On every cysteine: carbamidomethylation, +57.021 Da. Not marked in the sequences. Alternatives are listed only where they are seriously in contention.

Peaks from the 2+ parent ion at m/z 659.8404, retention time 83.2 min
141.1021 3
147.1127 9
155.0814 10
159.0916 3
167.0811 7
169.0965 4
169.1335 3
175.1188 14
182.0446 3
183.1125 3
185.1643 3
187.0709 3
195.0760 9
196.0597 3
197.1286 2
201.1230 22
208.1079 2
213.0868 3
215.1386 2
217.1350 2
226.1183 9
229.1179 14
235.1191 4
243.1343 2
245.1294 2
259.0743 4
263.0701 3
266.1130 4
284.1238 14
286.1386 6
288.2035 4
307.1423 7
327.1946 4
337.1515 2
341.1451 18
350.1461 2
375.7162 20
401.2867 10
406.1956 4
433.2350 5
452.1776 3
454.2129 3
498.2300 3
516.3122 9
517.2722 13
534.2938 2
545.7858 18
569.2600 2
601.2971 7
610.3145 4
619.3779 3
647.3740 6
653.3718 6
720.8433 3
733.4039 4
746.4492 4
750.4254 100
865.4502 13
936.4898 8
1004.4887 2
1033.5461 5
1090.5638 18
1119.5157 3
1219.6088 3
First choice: VEGPADPHDILR, 0.99
Modified residues: none
Mass error: -1.1 ppm
Intensity explained: 77%
Cleavages seen: 11 of 11
Cleavage: one end was not made by the enzyme
Annotation: int(PA-CO) = 141.1021 | int(GP) = 155.0814 | int(PA) = 169.0965 | y1 = 175.1188 | int(EG) = 187.0709 | a2 = 201.1230 | int(DP) = 213.0868 | int(GPA) = 226.1183 | b2 = 229.1179 | int(PH) = 235.1191 | int(EGP-H2O) = 266.1130 | int(EGP) = 284.1238 | b3 = 286.1386 | y2 = 288.2035 | int(GPAD) = 341.1451 | int(DPH) = 350.1461 | y6(2+) = 375.7162 | y3 = 401.2867 | y7(2+) = 433.2350 | y4 = 516.3122 | y9(2+) = 517.2722 | y10(2+) = 545.7858 | b6 = 569.2600 | y11-H2O(2+) = 601.2971 | y11(2+) = 610.3145 | y5 = 653.3718 | y6-NH3 = 733.4039 | y6 = 750.4254 | y7 = 865.4502 | y8 = 936.4898 | y9 = 1033.5461 | y10 = 1090.5638 | y11 = 1219.6088

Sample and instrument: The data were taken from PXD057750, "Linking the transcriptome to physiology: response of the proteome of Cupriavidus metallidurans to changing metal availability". This one is from Cupriavidus metallidurans CH34. Experimental condition: medium: Tris-buffered mineral salt medium with sodium gluconate. Enzymatic digestion was performed using trypsin. Acquired on Orbitrap Exploris 480 with HCD.